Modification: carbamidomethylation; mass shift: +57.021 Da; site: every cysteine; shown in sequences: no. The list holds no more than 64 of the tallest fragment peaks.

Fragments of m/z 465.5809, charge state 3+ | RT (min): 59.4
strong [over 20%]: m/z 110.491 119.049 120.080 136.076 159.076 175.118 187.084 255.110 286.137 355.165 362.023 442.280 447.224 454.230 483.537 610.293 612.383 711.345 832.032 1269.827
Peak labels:
175.118  y1
447.224  y4
610.293  y5
711.345  y6
286.137  b3
454.230  b5-H2O
159.076  a2
136.076  imm. Y
Best match: DAVVSVITYSANR (prob. 90%)
Modifications: none; Monoisotopic mass: 1393.7201 Da; Share of listed intensity explained: 51%; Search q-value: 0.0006; Source protein: Serine protease (SP_2239, A0A0H2US63); Location: 70-82; Order taken from the database: D1-V3, V4-I7, S10-N12

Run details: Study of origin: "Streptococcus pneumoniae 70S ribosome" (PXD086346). Sampled organism(s): Streptococcus pneumoniae TIGR4. The study checks for ribosomal protein bL27 and its N-terminal processing in purified 70S ribosomes of Streptococcus pneumoniae. Ribosomes from wild-type TIGR4 are compared with those from a TIGR4 mutant lacking the Prp protease, one run each. Recorded for this sample: strain: TIGR4; material: purified 70S ribosome; genotype: wild type; extract: in-gel trypsin digest, three gel slices. Protease used: trypsin. The instrument in this experiment was Q Exactive HF.